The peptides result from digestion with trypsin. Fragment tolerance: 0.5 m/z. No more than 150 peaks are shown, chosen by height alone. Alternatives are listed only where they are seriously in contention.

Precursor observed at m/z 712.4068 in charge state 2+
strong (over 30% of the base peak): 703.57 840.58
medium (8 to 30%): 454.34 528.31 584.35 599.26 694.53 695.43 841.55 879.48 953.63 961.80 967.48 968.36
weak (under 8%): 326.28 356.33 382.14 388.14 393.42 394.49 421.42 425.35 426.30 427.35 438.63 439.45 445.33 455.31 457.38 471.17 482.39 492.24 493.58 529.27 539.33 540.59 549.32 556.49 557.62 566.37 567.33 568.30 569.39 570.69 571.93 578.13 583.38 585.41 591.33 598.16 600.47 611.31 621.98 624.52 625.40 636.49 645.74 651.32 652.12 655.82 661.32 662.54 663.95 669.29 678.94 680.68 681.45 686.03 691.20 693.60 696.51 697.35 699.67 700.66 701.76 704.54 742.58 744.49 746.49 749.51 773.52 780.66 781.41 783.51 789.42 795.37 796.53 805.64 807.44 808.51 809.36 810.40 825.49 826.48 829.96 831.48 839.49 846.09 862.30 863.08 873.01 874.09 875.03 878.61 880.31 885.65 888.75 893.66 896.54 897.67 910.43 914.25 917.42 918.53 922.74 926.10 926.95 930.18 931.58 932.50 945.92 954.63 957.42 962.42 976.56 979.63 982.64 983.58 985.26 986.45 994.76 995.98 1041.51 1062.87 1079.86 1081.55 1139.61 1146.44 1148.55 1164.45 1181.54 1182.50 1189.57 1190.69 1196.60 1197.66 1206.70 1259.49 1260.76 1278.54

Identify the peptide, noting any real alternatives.
QVGWIGALAPNVAK
Confidence in the match: near certain, 99%

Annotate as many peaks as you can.
454.34 [b4-NH3], 455.31 [b4-NH3 M+1], 471.17 [b4], 528.31 [y5], 529.27 [y5 M+1], 566.37 [b5-H2O], 567.33 [b5-NH3], 568.30 [b5-NH3 M+1], 584.35 [b5], 585.41 [b5 M+1], 599.26 [y6 or y12^2+], 694.53 [b7-H2O or y7-H2O], 695.43 [b7-NH3 or y7-NH3], 703.57 [p-H2O^2+], 783.51 [y8], 808.51 [b8-NH3], 809.36 [b8-NH3 M+1], 825.49 [b8], 826.48 [b8 M+1], 840.58 [y9], 841.55 [y9 M+1], 878.61 [b9-H2O], 879.48 [b9-NH3], 880.31 [b9-NH3 M+1], 896.54 [b9], 897.67 [b9 M+1], 953.63 [y10], 954.63 [y10 M+1]

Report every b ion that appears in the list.
b4, b5, b8 and b9.

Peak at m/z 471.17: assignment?
m/z: 471.17 | Ion: b4 | Description: the first 4 residues (QVGW), charge 1+

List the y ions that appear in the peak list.
y5, y8, y9 and y10.

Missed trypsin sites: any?
None were missed.